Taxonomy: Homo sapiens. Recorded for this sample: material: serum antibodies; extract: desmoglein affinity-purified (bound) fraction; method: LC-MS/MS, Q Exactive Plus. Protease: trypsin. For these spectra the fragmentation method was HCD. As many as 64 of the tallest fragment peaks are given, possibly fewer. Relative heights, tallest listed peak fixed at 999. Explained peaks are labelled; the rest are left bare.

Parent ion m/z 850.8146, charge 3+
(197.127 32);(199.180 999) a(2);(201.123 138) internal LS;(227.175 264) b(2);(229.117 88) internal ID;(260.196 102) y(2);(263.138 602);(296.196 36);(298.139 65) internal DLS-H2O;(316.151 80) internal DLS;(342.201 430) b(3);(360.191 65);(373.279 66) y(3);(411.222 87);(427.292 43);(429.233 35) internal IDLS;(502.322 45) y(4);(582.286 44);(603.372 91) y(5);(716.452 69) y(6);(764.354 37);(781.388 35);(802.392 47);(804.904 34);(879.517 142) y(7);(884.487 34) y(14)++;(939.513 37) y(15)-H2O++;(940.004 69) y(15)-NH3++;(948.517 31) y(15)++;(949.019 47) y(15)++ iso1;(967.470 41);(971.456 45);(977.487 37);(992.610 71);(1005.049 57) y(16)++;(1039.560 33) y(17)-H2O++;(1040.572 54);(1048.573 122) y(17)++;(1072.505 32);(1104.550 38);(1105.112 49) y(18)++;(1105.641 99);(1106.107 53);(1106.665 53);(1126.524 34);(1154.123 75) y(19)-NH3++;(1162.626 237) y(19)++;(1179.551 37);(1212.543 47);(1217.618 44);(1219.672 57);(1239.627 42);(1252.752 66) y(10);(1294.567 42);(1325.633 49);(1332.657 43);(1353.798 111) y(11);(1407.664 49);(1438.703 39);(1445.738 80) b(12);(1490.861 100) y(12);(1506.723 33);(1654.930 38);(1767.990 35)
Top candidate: LIDLSIQNYHTFLIYITELLK
Chance of being right: 0.99
Lower-ranked matches: n/a
Molecular formula: C122H192N26O33
Share of listed intensity explained: 63%
Bonds covered: 16 of 20
Organism: Homo sapiens
Precursor neutral mass: 2549.422 Da